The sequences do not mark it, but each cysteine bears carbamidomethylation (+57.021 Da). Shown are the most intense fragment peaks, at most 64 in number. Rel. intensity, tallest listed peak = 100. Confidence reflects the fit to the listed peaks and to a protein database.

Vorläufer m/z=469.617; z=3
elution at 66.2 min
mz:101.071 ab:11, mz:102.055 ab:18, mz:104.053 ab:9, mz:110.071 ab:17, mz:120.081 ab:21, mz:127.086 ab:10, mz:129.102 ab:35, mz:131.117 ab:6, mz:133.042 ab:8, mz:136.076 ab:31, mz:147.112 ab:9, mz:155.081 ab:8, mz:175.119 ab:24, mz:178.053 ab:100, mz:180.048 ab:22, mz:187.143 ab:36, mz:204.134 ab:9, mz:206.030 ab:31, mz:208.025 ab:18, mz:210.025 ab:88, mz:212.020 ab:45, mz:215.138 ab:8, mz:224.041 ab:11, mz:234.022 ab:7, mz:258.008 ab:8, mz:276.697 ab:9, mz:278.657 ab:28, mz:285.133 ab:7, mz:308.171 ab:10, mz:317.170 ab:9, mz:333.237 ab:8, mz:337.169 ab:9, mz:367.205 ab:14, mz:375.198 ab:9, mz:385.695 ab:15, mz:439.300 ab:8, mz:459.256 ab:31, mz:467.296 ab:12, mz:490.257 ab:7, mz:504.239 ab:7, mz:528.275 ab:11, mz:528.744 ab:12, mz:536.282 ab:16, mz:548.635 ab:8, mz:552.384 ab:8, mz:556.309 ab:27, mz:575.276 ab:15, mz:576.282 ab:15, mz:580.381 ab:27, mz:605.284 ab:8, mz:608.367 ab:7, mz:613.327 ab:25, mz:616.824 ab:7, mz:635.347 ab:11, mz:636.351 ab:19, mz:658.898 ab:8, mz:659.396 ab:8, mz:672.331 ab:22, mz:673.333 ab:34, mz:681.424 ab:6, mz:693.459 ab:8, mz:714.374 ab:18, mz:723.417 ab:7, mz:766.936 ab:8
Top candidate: IPKGAILTGPPGTGK
ID confidence: 0.99
PTMs: none
Formula: C64H111N17O18
Cleavages seen: 8 of 14
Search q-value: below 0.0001
Observed mass: 1405.829 Da
Fragment matches:
129.102: y1-H2O
459.256: y5
278.657: y6(2+)
580.381: b6
556.309: y6
613.327: y7
714.374: y8
467.296: b5
204.134: y2
147.112: y1
439.300: a5
552.384: a6
693.459: b7
Likely co-fragmented peptide: GIHVEVPPAEAER [z=3] - y1 175.119, b3 308.171, y3 375.198, y4 504.239, b5 536.282, y5 575.276, b6 635.347, y6 672.331

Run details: The study covers Homo sapiens and Mus musculus. The proteins were cleaved with trypsin. Instrument: Q Exactive.